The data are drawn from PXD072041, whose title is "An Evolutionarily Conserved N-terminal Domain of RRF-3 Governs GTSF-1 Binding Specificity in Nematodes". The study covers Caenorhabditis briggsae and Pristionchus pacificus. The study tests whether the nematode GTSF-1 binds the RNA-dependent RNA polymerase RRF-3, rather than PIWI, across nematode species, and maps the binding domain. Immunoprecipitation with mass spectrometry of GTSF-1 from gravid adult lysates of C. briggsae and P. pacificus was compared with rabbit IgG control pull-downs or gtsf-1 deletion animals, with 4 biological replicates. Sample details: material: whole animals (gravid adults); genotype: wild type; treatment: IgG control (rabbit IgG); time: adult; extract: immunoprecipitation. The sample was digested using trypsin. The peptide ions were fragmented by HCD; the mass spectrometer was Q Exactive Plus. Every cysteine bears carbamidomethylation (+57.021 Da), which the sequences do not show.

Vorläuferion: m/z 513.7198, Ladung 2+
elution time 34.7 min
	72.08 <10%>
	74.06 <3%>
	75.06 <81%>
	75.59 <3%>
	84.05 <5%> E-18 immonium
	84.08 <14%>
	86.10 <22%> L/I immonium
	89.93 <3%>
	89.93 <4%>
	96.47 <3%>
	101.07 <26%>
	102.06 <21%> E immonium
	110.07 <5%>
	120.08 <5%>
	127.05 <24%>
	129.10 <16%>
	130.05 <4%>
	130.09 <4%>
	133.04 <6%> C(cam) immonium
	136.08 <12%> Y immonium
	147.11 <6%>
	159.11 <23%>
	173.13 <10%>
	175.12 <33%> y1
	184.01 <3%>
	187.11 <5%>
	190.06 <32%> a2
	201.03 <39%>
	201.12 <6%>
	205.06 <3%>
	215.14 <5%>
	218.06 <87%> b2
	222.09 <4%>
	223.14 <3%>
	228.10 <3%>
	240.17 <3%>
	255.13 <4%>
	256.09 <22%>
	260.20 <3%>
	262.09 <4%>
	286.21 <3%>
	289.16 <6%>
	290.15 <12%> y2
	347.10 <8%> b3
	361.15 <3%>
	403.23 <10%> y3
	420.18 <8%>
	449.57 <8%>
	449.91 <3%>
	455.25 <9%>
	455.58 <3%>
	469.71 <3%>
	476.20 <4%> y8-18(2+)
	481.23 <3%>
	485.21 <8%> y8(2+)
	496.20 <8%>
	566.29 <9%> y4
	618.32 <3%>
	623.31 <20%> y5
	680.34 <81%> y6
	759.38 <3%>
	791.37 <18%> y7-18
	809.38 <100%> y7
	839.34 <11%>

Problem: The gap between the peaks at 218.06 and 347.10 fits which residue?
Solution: Subtraction gives 129.04, which matches the residue mass of glutamate (E) (129.04).

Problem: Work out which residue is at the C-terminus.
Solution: Arginine (R).

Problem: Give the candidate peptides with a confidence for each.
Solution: GCEGGYLDR (confidence 0.99)

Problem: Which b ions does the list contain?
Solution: b2 and b3.

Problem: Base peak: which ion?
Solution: m/z 809.38 represents y7, namely the last 7 residues (EGGYLDR), charge 1+.

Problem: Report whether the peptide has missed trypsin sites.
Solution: Zero missed sites.